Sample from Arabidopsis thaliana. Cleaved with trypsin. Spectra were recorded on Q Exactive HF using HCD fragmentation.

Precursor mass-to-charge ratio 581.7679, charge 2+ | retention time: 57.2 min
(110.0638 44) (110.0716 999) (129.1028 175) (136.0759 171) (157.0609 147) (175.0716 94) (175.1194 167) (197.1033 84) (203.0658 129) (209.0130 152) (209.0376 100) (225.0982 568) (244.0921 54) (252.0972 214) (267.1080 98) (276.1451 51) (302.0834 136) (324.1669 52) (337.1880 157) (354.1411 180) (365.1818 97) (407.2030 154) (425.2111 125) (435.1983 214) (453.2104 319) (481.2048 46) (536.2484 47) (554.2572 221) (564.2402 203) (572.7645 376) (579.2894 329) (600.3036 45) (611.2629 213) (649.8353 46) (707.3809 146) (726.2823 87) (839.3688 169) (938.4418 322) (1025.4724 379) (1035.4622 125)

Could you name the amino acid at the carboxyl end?
Arginine, written R.

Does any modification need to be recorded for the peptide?
Yes (carbamidomethylation on C6).

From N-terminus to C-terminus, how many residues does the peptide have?
9 residues long.

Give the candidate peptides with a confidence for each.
{"HSVIDC[+57.0215]FER": "near certain, 99%"}

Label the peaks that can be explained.
immonium H 110.0716, y1 175.1194, a2 197.1033, b2 225.0982, b3 324.1669, precursor-H2O++ 572.7645, y4 611.2629, y5 726.2823, y6 839.3688, y7 938.4418, y8 1025.4724

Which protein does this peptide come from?
External alternative NAD(P)H-ubiquinone oxidoreductase B4, mitochondrial (NDB4, Q9SKT7), residues 204 to 212 (shared; other genes: 3).

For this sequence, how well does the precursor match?
Using the theoretical m/z of 581.7691, one obtains an error of -2.1 ppm.

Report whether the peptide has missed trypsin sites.
It has none.

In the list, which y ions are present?
y1, y4, y5, y6, y7 and y8.